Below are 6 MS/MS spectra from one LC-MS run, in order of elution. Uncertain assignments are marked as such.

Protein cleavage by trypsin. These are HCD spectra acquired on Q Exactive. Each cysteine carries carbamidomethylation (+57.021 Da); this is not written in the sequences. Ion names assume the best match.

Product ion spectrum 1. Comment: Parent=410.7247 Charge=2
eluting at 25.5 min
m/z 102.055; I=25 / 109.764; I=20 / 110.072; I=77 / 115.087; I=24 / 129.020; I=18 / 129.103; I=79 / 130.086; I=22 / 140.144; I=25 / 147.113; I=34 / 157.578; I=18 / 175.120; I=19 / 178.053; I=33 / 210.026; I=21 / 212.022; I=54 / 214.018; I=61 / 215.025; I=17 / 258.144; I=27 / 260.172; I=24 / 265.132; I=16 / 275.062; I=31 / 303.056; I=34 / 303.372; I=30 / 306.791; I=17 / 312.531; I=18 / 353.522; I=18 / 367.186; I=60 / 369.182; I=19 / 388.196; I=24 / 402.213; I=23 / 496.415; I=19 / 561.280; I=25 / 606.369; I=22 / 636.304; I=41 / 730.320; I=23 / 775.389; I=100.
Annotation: no ion series assigned
Likeliest peptide: unknown

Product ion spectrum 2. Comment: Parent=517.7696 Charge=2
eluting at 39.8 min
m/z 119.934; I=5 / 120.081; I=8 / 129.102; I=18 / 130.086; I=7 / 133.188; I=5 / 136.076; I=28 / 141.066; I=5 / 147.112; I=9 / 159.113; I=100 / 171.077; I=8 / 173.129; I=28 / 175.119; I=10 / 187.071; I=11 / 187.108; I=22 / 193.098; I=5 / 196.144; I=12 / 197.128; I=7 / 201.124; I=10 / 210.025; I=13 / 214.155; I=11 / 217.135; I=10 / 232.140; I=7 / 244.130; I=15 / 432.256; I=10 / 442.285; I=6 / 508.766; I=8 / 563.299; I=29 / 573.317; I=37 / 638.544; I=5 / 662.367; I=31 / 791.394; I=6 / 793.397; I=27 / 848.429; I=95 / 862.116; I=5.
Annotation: y1 +R (175.119); y2 +G (232.140); y4 +SI (432.256); y5 +M (563.299); y6 +V (662.367); y7 +E (791.394); y8 +G (848.429); b2 +SV (187.108); b3 +G (244.130); a2 (159.113); precursor-H2O²⁺ (508.766); internal SI-CO (173.129); internal GE (187.071); internal SI (201.124)
Likeliest peptide: SVGEVMSIGR - 95%
PTMs: none | Elemental formula: C42H75N13O15S | Calculated mass: 1033.5226 Da | Precursor mass error: +1.9 ppm | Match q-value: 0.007

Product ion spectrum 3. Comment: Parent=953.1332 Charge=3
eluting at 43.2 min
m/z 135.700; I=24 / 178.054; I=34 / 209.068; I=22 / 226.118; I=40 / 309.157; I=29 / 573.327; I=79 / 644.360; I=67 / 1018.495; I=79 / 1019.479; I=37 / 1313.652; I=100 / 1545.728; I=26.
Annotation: y5 (573.327); y6 +A (644.360); y12 (1313.652); b9 (1018.495); internal PQ (226.118)
Likeliest peptide: LDQHPLQDAPQTAEPDTENLAPSELK - 60%; else something unlisted - 40%

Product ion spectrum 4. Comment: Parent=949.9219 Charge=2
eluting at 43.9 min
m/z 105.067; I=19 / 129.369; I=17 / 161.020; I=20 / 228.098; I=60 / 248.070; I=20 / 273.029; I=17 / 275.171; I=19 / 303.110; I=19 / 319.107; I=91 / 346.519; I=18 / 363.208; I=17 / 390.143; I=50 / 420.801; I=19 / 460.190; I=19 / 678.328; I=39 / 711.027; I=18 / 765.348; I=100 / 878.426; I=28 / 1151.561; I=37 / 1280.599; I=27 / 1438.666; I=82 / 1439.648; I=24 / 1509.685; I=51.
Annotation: no ion series assigned
Likeliest peptide: unidentified

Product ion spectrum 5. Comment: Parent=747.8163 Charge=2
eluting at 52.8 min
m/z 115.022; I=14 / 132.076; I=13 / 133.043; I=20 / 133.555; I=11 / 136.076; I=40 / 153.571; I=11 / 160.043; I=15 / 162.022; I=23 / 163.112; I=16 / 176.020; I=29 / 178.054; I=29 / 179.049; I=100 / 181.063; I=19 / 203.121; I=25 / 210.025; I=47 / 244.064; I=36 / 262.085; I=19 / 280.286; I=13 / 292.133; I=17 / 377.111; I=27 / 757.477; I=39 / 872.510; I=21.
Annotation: no ion series assigned
Likeliest peptide: unknown

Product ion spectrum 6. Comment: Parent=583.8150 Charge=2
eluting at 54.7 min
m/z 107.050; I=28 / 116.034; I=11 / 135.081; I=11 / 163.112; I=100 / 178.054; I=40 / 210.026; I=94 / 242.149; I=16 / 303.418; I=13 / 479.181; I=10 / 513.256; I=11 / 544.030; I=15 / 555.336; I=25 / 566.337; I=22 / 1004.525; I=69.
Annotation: no ion series assigned
Likeliest peptide: unidentified